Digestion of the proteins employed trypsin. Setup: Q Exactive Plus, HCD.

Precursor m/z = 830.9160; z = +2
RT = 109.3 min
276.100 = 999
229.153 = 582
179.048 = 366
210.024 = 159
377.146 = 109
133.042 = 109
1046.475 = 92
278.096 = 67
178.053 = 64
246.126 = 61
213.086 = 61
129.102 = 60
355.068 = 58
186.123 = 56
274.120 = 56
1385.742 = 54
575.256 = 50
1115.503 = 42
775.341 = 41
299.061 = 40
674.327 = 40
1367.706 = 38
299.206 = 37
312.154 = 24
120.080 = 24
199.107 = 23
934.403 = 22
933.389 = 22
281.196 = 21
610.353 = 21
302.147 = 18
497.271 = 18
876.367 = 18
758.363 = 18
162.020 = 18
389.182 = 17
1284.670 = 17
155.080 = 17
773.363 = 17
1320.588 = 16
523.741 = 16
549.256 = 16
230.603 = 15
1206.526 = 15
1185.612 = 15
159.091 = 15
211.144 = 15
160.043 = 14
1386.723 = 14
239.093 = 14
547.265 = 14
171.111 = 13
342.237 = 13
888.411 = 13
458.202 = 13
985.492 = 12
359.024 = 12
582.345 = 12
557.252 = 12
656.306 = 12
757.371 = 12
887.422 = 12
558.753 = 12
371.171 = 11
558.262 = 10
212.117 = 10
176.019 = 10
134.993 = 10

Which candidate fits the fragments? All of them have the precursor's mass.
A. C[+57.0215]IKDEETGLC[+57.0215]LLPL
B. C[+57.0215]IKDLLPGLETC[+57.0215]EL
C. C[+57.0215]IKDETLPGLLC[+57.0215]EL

The answer is A. In terms of matched b and y ions, the counts are 7 for A, 1 for B and 1 for C.

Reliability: very strong
Annotation: 229.153 -> y2 +PL, 342.237 -> y3 +L, 274.120 -> b2 +C[+57.0215]I, 876.367 -> b7, 933.389 -> b8 +G, 1046.475 -> b9 +L, 523.741 -> b9^2+, 211.144 -> y2-18, 458.202 -> b8-18^2+, 133.042 -> a1, 246.126 -> a2